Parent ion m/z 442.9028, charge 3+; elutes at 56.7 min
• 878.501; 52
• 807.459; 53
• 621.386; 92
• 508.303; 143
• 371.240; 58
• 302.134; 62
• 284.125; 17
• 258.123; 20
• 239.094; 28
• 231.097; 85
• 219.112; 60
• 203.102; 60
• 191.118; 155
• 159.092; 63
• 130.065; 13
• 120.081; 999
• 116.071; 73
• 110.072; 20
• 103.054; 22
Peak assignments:
120.081,imm(F)
191.118,a(2)
508.303,y(4)
621.386,y(5)
231.097,int TE
116.071,y(1)
159.092,imm(W)
302.134,int ATE
219.112,b(2)
203.102,int TE-CO
371.240,y(3)
807.459,y(6)
878.501,y(7)
258.123,int AW
110.072,imm(H)
284.125,int ATE-H2O
Putative peptide: FATEAWLHRVP
Probability correct: 99%
Could also be: none found
Modifications: none | Elemental formula: C63H91N17O15 | Theoretical neutral mass: 1325.6881 Da | Precursor error: -1.1 ppm | Explained intensity: 97% | Measured neutral mass: 1325.687 Da | Order not shown by the fragments: F1-A2, T3-E4, R9-V10

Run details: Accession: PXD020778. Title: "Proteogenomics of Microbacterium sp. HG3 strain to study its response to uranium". The sample material stems from Microbacterium sp. Recorded for this sample: strain: HG3. The protein sample was treated with trypsin for digestion. The instrument in this experiment was Q Exactive HF.